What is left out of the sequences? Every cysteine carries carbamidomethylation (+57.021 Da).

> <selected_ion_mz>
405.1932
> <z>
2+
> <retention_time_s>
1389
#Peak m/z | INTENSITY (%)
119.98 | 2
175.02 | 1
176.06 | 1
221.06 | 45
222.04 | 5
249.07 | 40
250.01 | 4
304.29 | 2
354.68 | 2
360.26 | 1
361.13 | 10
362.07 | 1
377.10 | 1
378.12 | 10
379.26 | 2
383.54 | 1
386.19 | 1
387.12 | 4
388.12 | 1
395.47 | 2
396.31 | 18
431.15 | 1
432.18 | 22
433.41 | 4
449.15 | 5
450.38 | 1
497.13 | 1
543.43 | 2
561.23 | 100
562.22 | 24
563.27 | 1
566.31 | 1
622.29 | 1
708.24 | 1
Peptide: TFEAGER 0.99
Modifications: none; Theoretical neutral mass: 808.3715 Da; From protein: Carboxylesterase (HNR31_002510, A0A7V9Z7Z5); Taxon: Thermaerobacillus caldiproteolyticus; Neutral mass: 808.372 Da
Fragment annotation:
ion	m/z
a2	221.06
b2	249.07
y3	361.13
y3 iso1	362.07
b3	378.12
b3 iso1	379.26
precursor-18^2+	396.31
y4	432.18
b4	449.15
y5	561.23
y5 iso1	562.22

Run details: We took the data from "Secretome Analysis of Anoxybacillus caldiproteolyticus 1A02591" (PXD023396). In terms of species, the sample is from Thermaerobacillus caldiproteolyticus. Conditions of this sample: strain: 1A02591; material: culture supernatant (secretome); medium: casein medium (0.3% casein, 0.2% yeast extract, artificial seawater, pH 7.5); time: 12 h growth at 55°C; extract: TCA/acetone precipitated proteins, trypsin digest; genome: JAEILW000000000. The peptides result from digestion with trypsin. Instrument and fragmentation method: LTQ Orbitrap Elite, CID. Fragment tolerance: 0.5 m/z.